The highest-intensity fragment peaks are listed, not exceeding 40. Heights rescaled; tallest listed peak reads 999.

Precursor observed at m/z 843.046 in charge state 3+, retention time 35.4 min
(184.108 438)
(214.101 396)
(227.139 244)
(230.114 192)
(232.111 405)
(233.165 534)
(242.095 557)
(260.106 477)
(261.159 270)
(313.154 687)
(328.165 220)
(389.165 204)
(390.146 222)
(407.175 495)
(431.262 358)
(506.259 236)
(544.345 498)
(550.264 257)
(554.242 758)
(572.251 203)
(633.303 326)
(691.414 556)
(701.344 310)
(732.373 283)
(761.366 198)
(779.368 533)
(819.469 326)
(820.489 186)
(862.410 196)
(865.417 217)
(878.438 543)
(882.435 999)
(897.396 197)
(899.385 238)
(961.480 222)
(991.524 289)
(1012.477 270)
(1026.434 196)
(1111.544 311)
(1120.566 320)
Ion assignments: 701.344 [y6]; 261.159 [b2 +FI]; 779.368 [b7-H2O]; 233.165 [a2]
Rank 1: FIVNEGHHYGHGDESFPGLFMH, toss-up, 50%
Precursor neutral mass: 2526.116 Da

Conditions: Taxonomy: Drosophila melanogaster. Larval hemolymph was collected; biotinylated proteins were captured on NeutrAvidin beads, trypsin-digested and desalted on SDB tips. Peptides ran on EASY-nLC 1200 with a C18 nano column and Q Exactive in data-dependent mode, with label-free quantification. Conditions of this sample: material: larval hemolymph; genotype: fat body Mgat2-V5-TurboID (Golgi-targeted); treatment: wing disc ablation. The sample was digested using trypsin. MS/MS on Q Exactive, fragmentation by HCD.